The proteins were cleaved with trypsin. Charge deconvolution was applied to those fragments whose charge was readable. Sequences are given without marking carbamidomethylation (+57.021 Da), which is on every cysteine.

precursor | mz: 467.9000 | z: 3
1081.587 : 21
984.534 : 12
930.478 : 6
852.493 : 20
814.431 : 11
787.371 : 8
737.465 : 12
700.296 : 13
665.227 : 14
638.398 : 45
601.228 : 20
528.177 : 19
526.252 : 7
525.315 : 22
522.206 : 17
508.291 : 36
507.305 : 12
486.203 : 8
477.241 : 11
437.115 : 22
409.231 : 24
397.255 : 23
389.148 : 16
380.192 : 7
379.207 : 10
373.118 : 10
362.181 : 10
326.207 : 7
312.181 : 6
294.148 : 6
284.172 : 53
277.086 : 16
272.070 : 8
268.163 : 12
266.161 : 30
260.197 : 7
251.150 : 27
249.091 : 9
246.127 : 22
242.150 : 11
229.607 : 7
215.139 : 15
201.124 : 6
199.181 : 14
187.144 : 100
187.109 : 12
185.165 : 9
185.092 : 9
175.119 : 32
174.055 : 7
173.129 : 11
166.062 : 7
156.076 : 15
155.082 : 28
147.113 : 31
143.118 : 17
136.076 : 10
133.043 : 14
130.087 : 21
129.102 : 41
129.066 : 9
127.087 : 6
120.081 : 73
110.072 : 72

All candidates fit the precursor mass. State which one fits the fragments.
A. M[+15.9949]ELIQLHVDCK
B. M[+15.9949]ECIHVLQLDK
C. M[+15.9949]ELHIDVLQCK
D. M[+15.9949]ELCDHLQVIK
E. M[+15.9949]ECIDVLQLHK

(E)
b and y ions that find a matching peak: 2 for A, 4 for B, 2 for C, 6 for D and 10 for E.

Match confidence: very high
Assignments: imm. H at 110.07 | y(2) at 284.17 | y(5) at 638.40 | y(1)-H2O at 129.10 | y(4)-NH3 at 508.29 | y(1) at 147.11 | y(2)-H2O at 266.16 | y(3) at 397.26 | y(4) at 525.32 | b(3) at 437.12 | y(1)-NH3 at 130.09 | y(7) at 852.49 | b(5)-CH4SO at 601.23 | b(2) at 277.09 | CID internal at 389.15 | imm. C(cam) at 133.04 | b(5) at 665.23 | b(6)-CH4SO at 700.30 | y(6) at 737.47 | y(4)-H2O at 507.31 | QLH internal at 379.21 | b(3)-CH4SO at 373.12 | a(2) at 249.09 | b(4)-CH4SO at 486.20